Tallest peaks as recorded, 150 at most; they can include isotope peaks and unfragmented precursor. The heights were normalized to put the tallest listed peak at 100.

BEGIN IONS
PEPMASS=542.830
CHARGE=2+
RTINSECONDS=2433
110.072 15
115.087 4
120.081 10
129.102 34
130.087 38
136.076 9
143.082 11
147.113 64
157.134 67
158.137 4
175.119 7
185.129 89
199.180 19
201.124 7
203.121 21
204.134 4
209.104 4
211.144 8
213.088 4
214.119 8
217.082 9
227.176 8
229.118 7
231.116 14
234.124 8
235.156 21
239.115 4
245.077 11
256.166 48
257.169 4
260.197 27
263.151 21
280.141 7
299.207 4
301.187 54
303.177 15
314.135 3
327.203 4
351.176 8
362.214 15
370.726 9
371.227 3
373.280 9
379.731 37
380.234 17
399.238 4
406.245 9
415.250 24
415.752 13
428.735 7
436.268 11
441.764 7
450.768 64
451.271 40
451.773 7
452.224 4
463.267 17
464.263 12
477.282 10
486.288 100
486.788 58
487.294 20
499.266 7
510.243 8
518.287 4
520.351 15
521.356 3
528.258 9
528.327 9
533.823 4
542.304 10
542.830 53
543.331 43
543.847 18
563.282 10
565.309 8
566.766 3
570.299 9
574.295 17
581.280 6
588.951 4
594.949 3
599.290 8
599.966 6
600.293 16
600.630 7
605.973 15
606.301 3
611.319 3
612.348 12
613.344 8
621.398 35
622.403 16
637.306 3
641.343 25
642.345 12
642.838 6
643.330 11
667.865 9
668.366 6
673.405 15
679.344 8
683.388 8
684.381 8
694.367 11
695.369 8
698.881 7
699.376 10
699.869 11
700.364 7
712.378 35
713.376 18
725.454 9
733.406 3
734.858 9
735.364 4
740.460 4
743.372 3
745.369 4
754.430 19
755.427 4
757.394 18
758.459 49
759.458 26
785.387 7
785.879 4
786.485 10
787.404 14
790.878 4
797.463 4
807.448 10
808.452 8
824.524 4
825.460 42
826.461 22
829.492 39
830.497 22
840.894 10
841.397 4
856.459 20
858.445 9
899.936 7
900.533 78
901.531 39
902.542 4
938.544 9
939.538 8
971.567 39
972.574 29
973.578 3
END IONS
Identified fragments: 147.113 (y1 +K), 260.197 (y2 +L), 373.280 (y3 +L), 520.351 (y4 +F), 621.398 (y5 +T), 758.459 (y6 +H), 379.731 (y6^2+), 829.492 (y7 +A), 415.250 (y7^2+), 900.533 (y8 +A), 450.768 (y8^2+), 971.567 (y9 +A), 486.288 (y9^2+), 185.129 (b2 +IA), 256.166 (b3 +A), 327.203 (b4 +A), 464.263 (b5 +H), 565.309 (b6 +T), 712.378 (b7 +F), 825.460 (b8 +L), 938.544 (b9 +L), 129.102 (y1-18), 130.087 (y1-17), 370.726 (y6-18^2+), 406.245 (y7-18^2+), 441.764 (y8-18^2+), 477.282 (y9-18^2+), 694.367 (b7-18), 807.448 (b8-18), 157.134 (a2), 299.207 (a4), 436.268 (a5), 684.381 (a7), 797.463 (a8), 533.823 (precursor-18^2+), 542.830 (precursor^2+), 115.087 (int. AA-28), 143.082 (int. AA), 199.180 (int. LL-28), 209.104 (int. AH), 214.119 (int. AAA), 227.176 (int. LL), 239.115 (int. HT), 280.141 (int. AAH), 351.176 (int. AAAH), 499.266 (int. HTFL), 110.072 (imm(H)), 120.081 (imm(F)), 158.137 (a2 isotope), 257.169 (b3 isotope), 371.227 (y6-18^2+ isotope), 380.234 (y6^2+ isotope), 415.752 (y7^2+ isotope), 451.271 (y8^2+ isotope), 451.773 (y8^2+ 2nd isotope), 486.788 (y9^2+ isotope), 487.294 (y9^2+ 2nd isotope), 521.356 (y4 isotope), 543.331 (precursor^2+ isotope), 622.403 (y5 isotope), 695.369 (b7-18 isotope), 713.376 (b7 isotope), 759.458 (y6 isotope), 808.452 (b8-18 isotope), 826.461 (b8 isotope), 830.497 (y7 isotope), 901.531 (y8 isotope), 902.542 (y8 2nd isotope), 972.574 (y9 isotope), 973.578 (y9 2nd isotope)
Top candidate: IAAAHTFLLK 99%
PTMs: none | Calculated monoisotopic mass: 1083.6441 Da | Explained intensity: 68% | Bonds covered: 9 of 9 | Protein: Cartilage-associated protein (CRTAP, O75718) | Location: 165-174 | Order not shown by the fragments: none

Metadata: The biological material was derived from Homo sapiens. Fragmentation by HCD.